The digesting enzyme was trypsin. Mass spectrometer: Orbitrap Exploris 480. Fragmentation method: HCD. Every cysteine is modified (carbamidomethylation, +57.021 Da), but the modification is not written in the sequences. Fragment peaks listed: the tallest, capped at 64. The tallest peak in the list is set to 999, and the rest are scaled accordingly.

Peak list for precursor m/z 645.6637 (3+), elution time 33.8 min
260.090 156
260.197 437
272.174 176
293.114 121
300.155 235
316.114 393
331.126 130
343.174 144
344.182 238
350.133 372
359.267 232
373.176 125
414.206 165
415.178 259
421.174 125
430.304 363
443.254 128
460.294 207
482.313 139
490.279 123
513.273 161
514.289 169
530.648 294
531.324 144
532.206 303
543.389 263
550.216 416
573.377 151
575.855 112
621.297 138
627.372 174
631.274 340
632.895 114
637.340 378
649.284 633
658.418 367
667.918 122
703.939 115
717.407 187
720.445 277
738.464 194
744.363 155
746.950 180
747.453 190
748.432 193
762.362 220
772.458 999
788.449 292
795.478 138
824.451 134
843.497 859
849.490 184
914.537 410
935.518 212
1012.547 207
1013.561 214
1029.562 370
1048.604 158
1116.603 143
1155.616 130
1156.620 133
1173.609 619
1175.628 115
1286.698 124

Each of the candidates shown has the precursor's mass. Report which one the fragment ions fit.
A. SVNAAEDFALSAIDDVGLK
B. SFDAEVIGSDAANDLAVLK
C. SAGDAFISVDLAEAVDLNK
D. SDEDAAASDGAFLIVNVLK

B
Ion types: b and y; matched: 2 for A, 17 for B, 2 for C and 2 for D.

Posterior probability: 99%
Fragment annotation:
* 772.46 = y7
* 843.50 = y8
* 649.28 = b6
* 1173.61 = y12
* 260.20 = y2
* 550.22 = b5
* 914.54 = y9
* 316.11 = DAE internal
* 350.13 = b3
* 1029.56 = y10
* 658.42 = y6
* 430.30 = y4
* 631.27 = b6-H2O
* 532.21 = b5-H2O
* 543.39 = y5
* 300.16 = AEV internal
* 359.27 = y3
* 762.36 = b7
* 1012.55 = y10-NH3
* 260.09 = GSD internal
* 744.36 = b7-H2O
* 1116.60 = y11
* 1156.62 = y12-H2O iso1
* 331.13 = GSDA internal
* 1155.62 = y12-H2O
* 421.17 = b4
* 1286.70 = y13